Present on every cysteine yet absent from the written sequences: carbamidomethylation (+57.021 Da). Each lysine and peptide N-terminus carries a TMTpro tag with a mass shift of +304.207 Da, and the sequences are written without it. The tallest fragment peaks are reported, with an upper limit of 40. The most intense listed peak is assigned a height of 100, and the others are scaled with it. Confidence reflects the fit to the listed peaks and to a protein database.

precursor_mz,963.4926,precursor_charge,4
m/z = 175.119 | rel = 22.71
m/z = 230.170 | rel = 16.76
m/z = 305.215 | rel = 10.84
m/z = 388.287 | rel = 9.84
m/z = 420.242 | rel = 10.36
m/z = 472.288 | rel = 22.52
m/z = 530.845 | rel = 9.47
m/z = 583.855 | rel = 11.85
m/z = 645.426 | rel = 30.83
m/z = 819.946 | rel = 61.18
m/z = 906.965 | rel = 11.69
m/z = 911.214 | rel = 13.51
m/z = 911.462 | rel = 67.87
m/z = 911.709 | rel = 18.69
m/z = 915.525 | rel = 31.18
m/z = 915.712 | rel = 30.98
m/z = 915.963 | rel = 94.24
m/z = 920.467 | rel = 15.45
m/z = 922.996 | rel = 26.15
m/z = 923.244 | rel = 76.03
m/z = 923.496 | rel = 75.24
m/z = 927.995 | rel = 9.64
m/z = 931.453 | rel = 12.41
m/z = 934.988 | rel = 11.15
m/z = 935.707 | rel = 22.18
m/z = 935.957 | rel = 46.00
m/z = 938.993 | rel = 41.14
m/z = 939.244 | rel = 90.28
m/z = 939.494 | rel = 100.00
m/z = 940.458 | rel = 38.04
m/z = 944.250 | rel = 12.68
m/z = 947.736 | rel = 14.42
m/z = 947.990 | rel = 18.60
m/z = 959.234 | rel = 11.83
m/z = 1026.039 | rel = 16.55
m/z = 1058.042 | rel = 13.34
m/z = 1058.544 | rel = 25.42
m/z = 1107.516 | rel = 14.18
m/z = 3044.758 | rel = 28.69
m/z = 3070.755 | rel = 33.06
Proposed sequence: EDAEEQTVKPGPEEAM[Oxidation]S[Phospho]EEGKVPLSR
Probability: 60%
Neutral mass: 3849.941 Da
Annotation: y1 = 175.119 | whole tag = 305.215 | y4 = 472.288 | y7^2 = 530.845 | b9^2 = 819.946 | p-98^4 = 938.993 | p-98^4+i = 939.244 | p-98^4+2i = 939.494 | p-17^4 = 959.234 | y17-98^2 = 1058.042 | y17-98^2+i = 1058.544 | b7 = 1107.516

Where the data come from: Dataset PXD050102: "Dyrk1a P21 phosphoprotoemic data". Sample species: Mus musculus. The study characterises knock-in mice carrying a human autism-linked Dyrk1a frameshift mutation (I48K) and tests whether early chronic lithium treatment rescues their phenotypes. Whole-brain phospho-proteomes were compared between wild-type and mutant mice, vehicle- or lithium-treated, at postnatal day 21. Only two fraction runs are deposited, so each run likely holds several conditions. Protease: trypsin. Instrument = Orbitrap Fusion; fragmentation = HCD.